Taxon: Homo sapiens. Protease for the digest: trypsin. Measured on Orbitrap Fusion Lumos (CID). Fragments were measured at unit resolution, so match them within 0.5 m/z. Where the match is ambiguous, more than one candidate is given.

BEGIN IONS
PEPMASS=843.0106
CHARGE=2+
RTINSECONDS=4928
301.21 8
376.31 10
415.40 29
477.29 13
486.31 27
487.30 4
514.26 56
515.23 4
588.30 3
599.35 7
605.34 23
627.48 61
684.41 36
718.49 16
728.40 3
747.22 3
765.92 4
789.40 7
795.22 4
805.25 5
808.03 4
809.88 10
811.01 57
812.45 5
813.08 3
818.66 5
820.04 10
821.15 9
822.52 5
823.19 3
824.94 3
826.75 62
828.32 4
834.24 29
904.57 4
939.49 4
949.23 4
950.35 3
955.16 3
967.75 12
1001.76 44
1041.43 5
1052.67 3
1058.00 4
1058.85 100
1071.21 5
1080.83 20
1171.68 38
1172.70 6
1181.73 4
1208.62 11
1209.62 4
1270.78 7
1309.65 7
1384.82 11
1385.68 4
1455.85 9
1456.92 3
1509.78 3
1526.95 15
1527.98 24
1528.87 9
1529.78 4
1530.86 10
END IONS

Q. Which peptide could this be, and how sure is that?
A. (+229.16)-ANVIGPWIQTK(+229.16)
Probability: 99%

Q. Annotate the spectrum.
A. 1058.85 is y7; 627.48 is b4; 514.26 is b3; 1001.76 is y6; 1171.68 is y8; 684.41 is b5; 415.40 is b2; 834.24 is p-H2O^2; 486.31 is a3; 605.34 is y3; 1080.83 is b8; 718.49 is y4; 477.29 is y2; 967.75 is b7; 1208.62 is b9; 1384.82 is y10; 376.31 is y1; 301.21 is b1; 1309.65 is b10; 599.35 is a4; 1270.78 is y9; 1172.70 is y8 13C; 1385.68 is y10 13C; 904.57 is y5; 1209.62 is b9 13C; 939.49 is a7; 515.23 is b3 13C; 1052.67 is a8; 588.30 is y3-NH3

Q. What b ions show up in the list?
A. b1, b2, b3, b4, b5, b7, b8, b9 and b10.

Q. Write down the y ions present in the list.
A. y1, y2, y3, y4, y5, y6, y7, y8, y9 and y10.

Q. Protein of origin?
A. Alpha-actinin-1 (ACTN1, P12814), residues 639 to 649.